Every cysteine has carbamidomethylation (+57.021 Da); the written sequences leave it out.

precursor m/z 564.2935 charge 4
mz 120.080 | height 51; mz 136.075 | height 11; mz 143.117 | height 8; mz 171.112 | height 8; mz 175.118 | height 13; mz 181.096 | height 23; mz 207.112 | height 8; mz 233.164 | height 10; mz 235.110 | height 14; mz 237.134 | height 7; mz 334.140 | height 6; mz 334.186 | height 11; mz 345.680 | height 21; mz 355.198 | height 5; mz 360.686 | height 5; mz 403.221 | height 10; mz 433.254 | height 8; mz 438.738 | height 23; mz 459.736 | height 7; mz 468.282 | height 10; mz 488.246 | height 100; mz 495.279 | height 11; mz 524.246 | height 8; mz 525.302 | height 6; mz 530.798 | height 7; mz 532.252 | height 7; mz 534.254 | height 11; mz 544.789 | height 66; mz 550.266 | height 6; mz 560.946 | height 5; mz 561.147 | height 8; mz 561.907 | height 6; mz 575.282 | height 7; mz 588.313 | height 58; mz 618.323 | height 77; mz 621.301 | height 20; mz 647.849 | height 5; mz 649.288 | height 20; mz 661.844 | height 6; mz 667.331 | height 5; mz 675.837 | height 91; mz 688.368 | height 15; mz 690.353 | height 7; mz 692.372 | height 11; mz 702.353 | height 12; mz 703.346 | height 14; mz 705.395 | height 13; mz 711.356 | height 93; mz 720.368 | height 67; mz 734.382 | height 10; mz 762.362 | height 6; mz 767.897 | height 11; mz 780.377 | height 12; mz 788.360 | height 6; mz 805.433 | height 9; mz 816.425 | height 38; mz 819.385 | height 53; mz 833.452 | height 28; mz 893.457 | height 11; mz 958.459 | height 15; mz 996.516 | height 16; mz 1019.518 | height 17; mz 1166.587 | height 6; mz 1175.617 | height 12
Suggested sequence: VPHVSEALADFIGLDEETRR
Confidence in the match: 99%
PTMs: none | Molecular formula: C98H156N28O33 | Precursor mass error: +2.6 ppm | Bonds covered: 11 of 19 | From protein: Serine/threonine-protein kinase WNG1 (ROP35, A0A7J6K7Y0) | Position in protein: 370-389 | Precursor neutral mass: 2253.145 Da | Residues the ladder does not order: V1-H3, S5-A7, L14-D15, E16-R19
Peaks accounted for: 120.080 [imm F], 143.117 [int IG-CO], 171.112 [int IG], 175.118 [y1], 237.134 [int HV], 334.140 [int ADF], 334.186 [b3], 345.680 [y5++], 360.686 [b7++], 433.254 [b4], 459.736 [y7++], 488.246 [y8++], 544.789 [y9++], 550.266 [int PHVSE], 618.323 [y10++], 621.301 [int PHVSEA], 675.837 [y11++], 690.353 [y5], 692.372 [a7], 702.353 [b7-H2O], 711.356 [y12++], 720.368 [b7], 767.897 [y13++], 788.360 [y6-NH3], 833.452 [b8], 958.459 [y8-NH3], 1019.518 [b10], 1166.587 [b11]

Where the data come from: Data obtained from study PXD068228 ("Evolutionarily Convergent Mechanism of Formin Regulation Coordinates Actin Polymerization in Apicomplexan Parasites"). Organism of origin: Toxoplasma gondii ME49. Sample details: strain: ME49; extract: in-gel tryptic digest. Enzyme: trypsin. Recorded on Orbitrap Eclipse.